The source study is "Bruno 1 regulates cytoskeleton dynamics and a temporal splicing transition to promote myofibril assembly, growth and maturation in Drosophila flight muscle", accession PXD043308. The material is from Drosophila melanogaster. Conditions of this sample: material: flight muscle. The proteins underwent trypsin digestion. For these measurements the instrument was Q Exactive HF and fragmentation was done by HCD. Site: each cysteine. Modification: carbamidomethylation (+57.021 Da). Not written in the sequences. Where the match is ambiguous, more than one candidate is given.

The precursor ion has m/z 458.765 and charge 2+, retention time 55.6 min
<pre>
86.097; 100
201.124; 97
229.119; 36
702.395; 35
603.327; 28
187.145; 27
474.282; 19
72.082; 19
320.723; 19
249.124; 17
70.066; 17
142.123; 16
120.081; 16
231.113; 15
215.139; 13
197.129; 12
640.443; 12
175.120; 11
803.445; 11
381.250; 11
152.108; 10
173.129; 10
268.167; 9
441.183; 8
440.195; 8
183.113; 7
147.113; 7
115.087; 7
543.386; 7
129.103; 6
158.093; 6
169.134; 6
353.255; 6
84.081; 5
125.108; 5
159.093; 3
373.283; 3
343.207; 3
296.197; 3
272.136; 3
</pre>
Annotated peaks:
y1 +R: 175.120
y3 +WL: 474.282
y4 +E: 603.327
y5 +V: 702.395
y6 +T: 803.445
b2 +LT: 215.139
y1-NH3: 158.093
b2-H2O: 197.129
b3-H2O: 296.197
a2: 187.145
int(TV-CO): 173.129
int(TV-H2O): 183.113
int(TV): 201.124
int(VE): 229.119
imm. V: 72.082
imm. L/I: 86.097
imm. W: 159.093
Sequence: LTVEWLR
Est. probability: 99%
Modified residues: none; Calculated monoisotopic mass: 915.5178 Da; Explained intensity: 67%; Bond coverage: 5 of 6; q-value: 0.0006